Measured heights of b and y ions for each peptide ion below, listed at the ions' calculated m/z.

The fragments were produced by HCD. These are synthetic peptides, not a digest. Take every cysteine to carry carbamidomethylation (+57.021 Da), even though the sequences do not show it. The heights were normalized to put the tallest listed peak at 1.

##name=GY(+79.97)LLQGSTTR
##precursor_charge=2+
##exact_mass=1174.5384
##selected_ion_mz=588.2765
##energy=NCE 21
m/e,Relative intensity,Ion
521.268,1.00,y5
649.326,0.81,y6
414.142,0.74,b3
527.227,0.51,b4
655.285,0.40,b5
762.410,0.34,y7
301.058,0.30,b2
875.495,0.21,y8
377.214,0.10,y3
464.246,0.10,y4
712.307,0.07,b6
175.119,0.05,y1
276.167,0.05,y2
799.339,0.05,b7
438.251,0.04,y8^2
559.766,0.02,y9^2
900.386,0.01,b8
1001.434,0.01,b9
$$$$

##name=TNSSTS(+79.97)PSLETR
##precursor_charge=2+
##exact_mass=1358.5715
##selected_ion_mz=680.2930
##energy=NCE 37
m/e,Relative intensity,Ion
702.378,1.00,y6
216.098,0.52,b2
276.167,0.46,y2
175.119,0.31,y1
605.325,0.19,y5
405.209,0.17,y3
518.293,0.13,y4
303.130,0.10,b3
869.376,0.04,y7
1057.456,0.04,y9
351.693,0.03,y6^2
$$$$

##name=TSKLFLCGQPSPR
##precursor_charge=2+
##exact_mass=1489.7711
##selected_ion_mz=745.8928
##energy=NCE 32
m/e,Relative intensity,Ion
1061.520,1.00,y9
914.451,0.66,y8
1174.604,0.62,y10
801.367,0.52,y7
430.266,0.31,b4
456.257,0.24,y4
641.337,0.22,y6
651.853,0.19,y11^2
317.182,0.11,b3
577.334,0.11,b5
189.087,0.07,b2
272.172,0.06,y2
175.119,0.05,y1
584.315,0.05,y5
1302.699,0.03,y11
359.204,0.02,y3
690.419,0.02,b6
695.369,0.02,y12^2
1035.529,0.02,b9
$$$$

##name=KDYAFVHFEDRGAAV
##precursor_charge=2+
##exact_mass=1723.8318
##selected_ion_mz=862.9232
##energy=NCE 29
m/e,Relative intensity,Ion
1001.480,1.00,y9
864.421,0.48,y8
1100.548,0.47,y10
741.362,0.43,y13^2
724.366,0.29,b6
1247.617,0.26,y11
625.298,0.22,b5
804.384,0.22,b14^2
861.425,0.20,b7
717.353,0.17,y7
473.283,0.16,y5
588.310,0.16,y6
798.876,0.16,y14^2
244.129,0.14,b2
501.244,0.14,y9^2
478.230,0.13,b4
768.865,0.12,b13^2
407.193,0.10,b3
704.836,0.06,b11^2
1318.654,0.06,y12
550.778,0.05,y10^2
624.312,0.05,y11^2
659.831,0.05,y12^2
1008.494,0.05,b8
1137.536,0.05,b9
1252.563,0.05,b10
1481.717,0.05,y13
118.086,0.04,y1
317.182,0.04,y4
733.347,0.04,b12^2
569.272,0.03,b9^2
$$$$

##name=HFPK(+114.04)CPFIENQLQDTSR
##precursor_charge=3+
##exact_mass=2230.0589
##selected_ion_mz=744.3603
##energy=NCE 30
m/e,Relative intensity,Ion
285.135,1.00,b2
606.284,0.76,y5
719.368,0.76,y6
1090.512,0.74,y9
514.742,0.44,b7^2
363.199,0.39,y3
478.226,0.33,y4
973.973,0.31,y15^2
1203.596,0.30,y10
847.427,0.25,y7
1028.477,0.21,b7
175.119,0.17,y1
571.284,0.15,b8^2
784.356,0.15,b5
624.325,0.13,b4
1141.561,0.12,b8
262.151,0.09,y2
756.856,0.07,b11^2
1447.718,0.07,y12
392.682,0.06,b5^2
481.239,0.06,y8^2
724.362,0.06,y12^2
1607.748,0.06,y13
441.208,0.05,b6^2
$$$$

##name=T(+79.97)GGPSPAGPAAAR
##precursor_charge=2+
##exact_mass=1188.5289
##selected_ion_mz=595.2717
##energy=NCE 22
m/e,Relative intensity,Ion
447.743,1.00,y10^2
710.394,0.50,y8
542.305,0.22,y6
894.479,0.20,y10
476.254,0.14,y11^2
355.701,0.10,y8^2
485.283,0.09,y5
648.239,0.09,b7
239.043,0.08,b2
296.064,0.08,b3
480.149,0.08,b5
246.156,0.05,y2
797.426,0.05,y9
175.119,0.03,y1
613.342,0.03,y7
317.193,0.02,y3
504.765,0.02,y12^2
$$$$

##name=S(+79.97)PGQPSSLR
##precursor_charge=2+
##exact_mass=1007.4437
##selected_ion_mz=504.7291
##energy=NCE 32
m/e,Relative intensity,Ion
559.320,1.00,y5
687.378,0.77,y6
462.267,0.13,y4
744.400,0.13,y7
175.119,0.10,y1
265.058,0.06,b2
375.235,0.06,y3
421.230,0.06,y8^2
288.203,0.05,y2
280.164,0.04,y5^2
322.080,0.03,b3
344.193,0.03,y6^2
231.637,0.02,y4^2
450.138,0.02,b4
841.453,0.01,y8
$$$$

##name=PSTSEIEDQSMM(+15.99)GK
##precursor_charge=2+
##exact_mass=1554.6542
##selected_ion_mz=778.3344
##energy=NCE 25
m/e,Relative intensity,Ion
941.370,1.00,y8
1054.454,0.68,y9
502.214,0.58,b5
1270.529,0.45,y11
812.328,0.33,y7
615.298,0.32,b6
351.170,0.27,y3
569.242,0.27,y5
697.301,0.22,y6
185.092,0.13,b2
373.172,0.13,b4
204.134,0.12,y2
286.140,0.09,b3
$$$$